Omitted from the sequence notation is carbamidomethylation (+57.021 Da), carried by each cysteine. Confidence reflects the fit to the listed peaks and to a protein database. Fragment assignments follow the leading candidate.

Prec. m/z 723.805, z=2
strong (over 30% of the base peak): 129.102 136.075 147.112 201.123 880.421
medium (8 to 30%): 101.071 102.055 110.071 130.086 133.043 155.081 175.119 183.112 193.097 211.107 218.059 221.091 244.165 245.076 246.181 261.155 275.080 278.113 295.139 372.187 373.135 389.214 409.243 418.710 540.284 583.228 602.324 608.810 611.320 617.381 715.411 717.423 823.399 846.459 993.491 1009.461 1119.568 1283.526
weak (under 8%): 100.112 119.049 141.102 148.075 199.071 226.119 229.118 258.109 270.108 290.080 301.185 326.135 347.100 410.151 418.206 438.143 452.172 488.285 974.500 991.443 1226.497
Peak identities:
mz,ion
147.112,y1
246.181,y2
409.243,y3
540.284,y4
611.320,y5
823.399,y7
880.421,y8
1009.461,y9
1283.526,y12
221.091,b2
278.113,b3
438.143,b4
129.102,y1-H2O
130.086,y1-NH3
991.443,y9-H2O
193.097,a2
410.151,a4
155.081,internal-GP
218.059,internal-GC
270.108,internal-GPD
275.080,internal-GGC
290.080,internal-CE
347.100,internal-GCE
102.055,E immonium
133.043,C(cam) immonium
136.075,Y immonium
Sequence: YGGCEGPDAMYVK (99%)
Matched intensity: 56%
Bond coverage: 11 of 12
Organism: Homo sapiens
Residues the ladder does not order: P7-D8

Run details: organism=Homo sapiens. Sample conditions: run type: fraction series; strain: MHCC97H; material: cells; health: hepatocellular carcinoma; method: Q Exactive, data-dependent LC-MS/MS. Fragmentation technique: HCD.